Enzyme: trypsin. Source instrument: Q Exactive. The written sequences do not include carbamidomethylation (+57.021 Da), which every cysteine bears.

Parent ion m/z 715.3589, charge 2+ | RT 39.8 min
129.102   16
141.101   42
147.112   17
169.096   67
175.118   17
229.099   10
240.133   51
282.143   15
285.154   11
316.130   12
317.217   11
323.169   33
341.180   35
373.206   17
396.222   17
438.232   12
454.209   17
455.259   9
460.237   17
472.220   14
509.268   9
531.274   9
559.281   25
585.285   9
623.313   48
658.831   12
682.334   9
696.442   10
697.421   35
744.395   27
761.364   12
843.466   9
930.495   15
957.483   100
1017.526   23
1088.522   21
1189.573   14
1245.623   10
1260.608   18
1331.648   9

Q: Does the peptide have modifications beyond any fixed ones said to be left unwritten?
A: Yes, the peptide bears acetylation on the N-terminus.

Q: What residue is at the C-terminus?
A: Arginine, i.e. R.

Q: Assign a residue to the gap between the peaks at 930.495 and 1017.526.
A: Difference 87.031, in line with serine (S) (residue mass 87.032).

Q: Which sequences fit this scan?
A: [Acetyl]-AAPMSSVGKPSAER, very strong

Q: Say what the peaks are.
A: 175.118 [y1] | 559.281 [y5] | 744.395 [y7] | 843.466 [y8] | 930.495 [y9] | 1017.526 [y10] | 509.268 [y10++] | 1245.623 [y12] | 623.313 [y12++] | 658.831 [y13++] | 282.143 [b3] | 316.130 [internal PMS]
Looks chimeric with: PAATMPVTEASPEK/2 at m/z 714.86, with 147.112 [y1] | 169.096 [b2] | 240.133 [b3] | 341.180 [b4] | 373.206 [y3] | 460.237 [y4] | 472.220 [b5] | 531.274 [y5] | 761.364 [y7] | 957.483 [y9] | 1088.522 [y10] | 1189.573 [y11] | 1260.608 [y12] | 1331.648 [y13]